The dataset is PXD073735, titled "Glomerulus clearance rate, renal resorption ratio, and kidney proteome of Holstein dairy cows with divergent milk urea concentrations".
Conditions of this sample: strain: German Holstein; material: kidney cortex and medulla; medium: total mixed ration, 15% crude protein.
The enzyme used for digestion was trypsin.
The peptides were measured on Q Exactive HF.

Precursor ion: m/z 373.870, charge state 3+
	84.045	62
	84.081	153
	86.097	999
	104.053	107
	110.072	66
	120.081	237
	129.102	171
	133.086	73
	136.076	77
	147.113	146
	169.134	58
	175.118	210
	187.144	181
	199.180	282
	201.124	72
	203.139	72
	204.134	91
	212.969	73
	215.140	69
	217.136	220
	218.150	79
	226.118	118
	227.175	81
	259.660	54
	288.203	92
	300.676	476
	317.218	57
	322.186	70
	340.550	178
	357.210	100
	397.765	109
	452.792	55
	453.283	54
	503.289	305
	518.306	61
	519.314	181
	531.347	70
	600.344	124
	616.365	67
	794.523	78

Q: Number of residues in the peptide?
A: Residues: 9.

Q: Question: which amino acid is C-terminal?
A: R, that is, arginine.

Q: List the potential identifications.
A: LSHTYPVFR
Confidence in the match: 95%
Competing matches: nothing close

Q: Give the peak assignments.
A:
  86.097 L/I immonium
  110.072 H immonium
  120.081 F immonium
  136.076 Y immonium
  175.118 y1
  201.124 b2
  259.660 y4^2
  322.186 y2
  518.306 y4

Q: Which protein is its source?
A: Chitobiosyldiphosphodolichol beta-mannosyltransferase (ALG1, F1N2J7), residues 237 to 245.

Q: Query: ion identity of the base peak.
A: The signal at m/z 86.097 corresponds to L/I immonium, namely the immonium ion of leucine or isoleucine.

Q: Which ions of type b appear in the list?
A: b2.